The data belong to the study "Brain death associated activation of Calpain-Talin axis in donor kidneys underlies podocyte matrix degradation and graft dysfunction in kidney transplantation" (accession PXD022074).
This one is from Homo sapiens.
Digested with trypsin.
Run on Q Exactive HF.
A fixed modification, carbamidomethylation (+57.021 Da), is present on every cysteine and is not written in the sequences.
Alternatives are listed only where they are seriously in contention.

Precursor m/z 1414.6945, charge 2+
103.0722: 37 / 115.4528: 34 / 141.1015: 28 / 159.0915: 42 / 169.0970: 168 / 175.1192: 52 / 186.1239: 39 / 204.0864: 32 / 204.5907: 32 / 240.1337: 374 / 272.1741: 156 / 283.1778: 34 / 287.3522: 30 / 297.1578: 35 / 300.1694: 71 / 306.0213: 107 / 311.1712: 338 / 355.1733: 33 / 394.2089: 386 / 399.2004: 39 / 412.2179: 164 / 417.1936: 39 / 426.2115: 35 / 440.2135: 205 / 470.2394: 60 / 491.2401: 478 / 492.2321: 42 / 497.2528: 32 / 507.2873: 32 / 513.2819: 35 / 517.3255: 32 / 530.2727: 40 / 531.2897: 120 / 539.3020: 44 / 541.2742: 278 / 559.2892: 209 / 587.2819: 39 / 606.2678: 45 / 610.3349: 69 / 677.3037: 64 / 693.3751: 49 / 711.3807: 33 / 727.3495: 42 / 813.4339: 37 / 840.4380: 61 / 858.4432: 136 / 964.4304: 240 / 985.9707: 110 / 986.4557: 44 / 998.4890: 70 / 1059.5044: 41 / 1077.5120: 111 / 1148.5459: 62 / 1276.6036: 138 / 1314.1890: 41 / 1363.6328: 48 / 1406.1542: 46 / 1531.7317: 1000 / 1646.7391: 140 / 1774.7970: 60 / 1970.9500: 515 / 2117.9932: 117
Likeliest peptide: WLPAAATFPVQDPASGAALGMVADCGVR
Estimated confidence: 99%
Formula: C125H194N34O37S2; Theoretical neutral mass: 2827.3786 Da; Precursor mass error: -1.5 ppm; Share of listed intensity explained: 74%; Bond coverage: 17 of 27; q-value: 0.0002; From protein: Succinate-semialdehyde dehydrogenase, mitochondrial (ALDH5A1, P51649); Organism: Homo sapiens; Observed mass: 2827.374 Da
Matched peaks: internal PA-CO = 141.1015; imm. W = 159.0915; internal PA = 169.0970; y1 = 175.1192; internal PAA = 240.1337; a2 = 272.1741; b2 = 300.1694; internal PAAA = 311.1712; internal PAAAT = 412.2179; internal PVQD = 440.2135; y4 = 491.2401; b5 = 539.3020; internal PAAATF = 559.2892; y5 = 606.2678; b6 = 610.3349; y6 = 677.3037; b7-H2O = 693.3751; b7 = 711.3807; b8-H2O = 840.4380; b8 = 858.4432; y9 = 964.4304; y20++ = 985.9707; y21++ = 1059.5044; y10 = 1077.5120; y11 = 1148.5459; y13 = 1276.6036; y14 = 1363.6328; y16 = 1531.7317; y17 = 1646.7391; y18 = 1774.7970; y20 = 1970.9500; y21 = 2117.9932